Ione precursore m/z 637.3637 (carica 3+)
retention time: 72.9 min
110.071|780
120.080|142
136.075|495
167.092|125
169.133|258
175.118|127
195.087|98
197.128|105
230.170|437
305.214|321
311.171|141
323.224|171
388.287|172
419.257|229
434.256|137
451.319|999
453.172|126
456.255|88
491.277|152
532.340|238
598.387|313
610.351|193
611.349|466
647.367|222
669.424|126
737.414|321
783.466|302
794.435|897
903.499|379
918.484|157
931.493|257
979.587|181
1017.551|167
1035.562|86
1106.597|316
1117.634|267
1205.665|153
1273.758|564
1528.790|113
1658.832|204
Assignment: (+304.21)-EGFVGHPVNAFK(+304.21) (prob. 99%)
Formula: C77[13C]14H138N18[15N]4O22
Calculated mass: 1909.0707 Da
Precursor mass error: -0.8 ppm
Explained intensity: 56%
Cleavages seen: 9 of 11
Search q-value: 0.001
Protein's organism: Mus musculus
Residues the ladder does not order: F3-V4, P7-V8
Labelled peaks: 451.319 = y1, 598.387 = y2, 669.424 = y3, 783.466 = y4, 979.587 = y6, 434.256 = b1, 491.277 = b2, 737.414 = b4, 794.435 = b5, 931.493 = b6, 610.351 = a3, 903.499 = a6, 167.092 = int. GH-CO, 169.133 = int. PV-CO, 195.087 = int. GH, 197.128 = int. PV, 311.171 = int. PVN, 110.071 = H immonium, 120.080 = F immonium, 305.214 = tag ion

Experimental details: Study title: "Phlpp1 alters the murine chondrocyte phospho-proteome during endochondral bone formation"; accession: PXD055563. Sample source (organism): Mus musculus. The sample: material: chondrocytes; extract: total protein (unenriched); fraction: 10. The protein sample was treated with trypsin for digestion. The instrument used was Orbitrap Fusion Lumos.